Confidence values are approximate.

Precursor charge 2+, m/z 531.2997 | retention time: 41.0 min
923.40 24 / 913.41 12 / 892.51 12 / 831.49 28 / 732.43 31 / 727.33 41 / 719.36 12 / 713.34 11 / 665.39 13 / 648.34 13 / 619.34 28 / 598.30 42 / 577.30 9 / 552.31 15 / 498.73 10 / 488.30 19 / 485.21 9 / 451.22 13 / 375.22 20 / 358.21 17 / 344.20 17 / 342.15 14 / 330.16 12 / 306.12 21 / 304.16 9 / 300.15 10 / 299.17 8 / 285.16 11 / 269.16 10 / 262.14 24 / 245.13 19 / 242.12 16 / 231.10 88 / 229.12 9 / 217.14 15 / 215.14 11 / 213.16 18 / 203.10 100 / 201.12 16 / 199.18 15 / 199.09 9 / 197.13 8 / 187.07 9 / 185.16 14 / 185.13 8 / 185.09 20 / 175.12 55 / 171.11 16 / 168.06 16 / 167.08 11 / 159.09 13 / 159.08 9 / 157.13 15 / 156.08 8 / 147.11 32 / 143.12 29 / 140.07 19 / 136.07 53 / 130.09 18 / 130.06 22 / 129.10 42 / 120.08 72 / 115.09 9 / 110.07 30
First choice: TEVLMLLDK
Confidence in the match: 0.99
Modified residues: none; Chemical formula: C47H84N10O15S; Calculated monoisotopic mass: 1060.5838 Da; Mass error: +1.0 ppm; Intensity explained: 35%; Neutral mass: 1060.585 Da; Stretches of unproven order: T1-E2
Peak identities: 203.10 is a2+ | 231.10 is b2+ | 129.10 is y1-H2O+ | 147.11 is y1+ | 732.43 is y6+ | 831.49 is y7+ | 619.34 is y5+ | 262.14 is y2+ | 375.22 is y3+ | 488.30 is y4+ | 130.09 is y1-NH3+ | 358.21 is LML internal | 344.20 is VLM internal | 330.16 is b3+

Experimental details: Sample details: organism: human gut metagenome; material: feces (ex vivo cultured gut microbiota). Protein cleavage by trypsin. The instrument in this experiment was Orbitrap Exploris 480; ions were fragmented by HCD.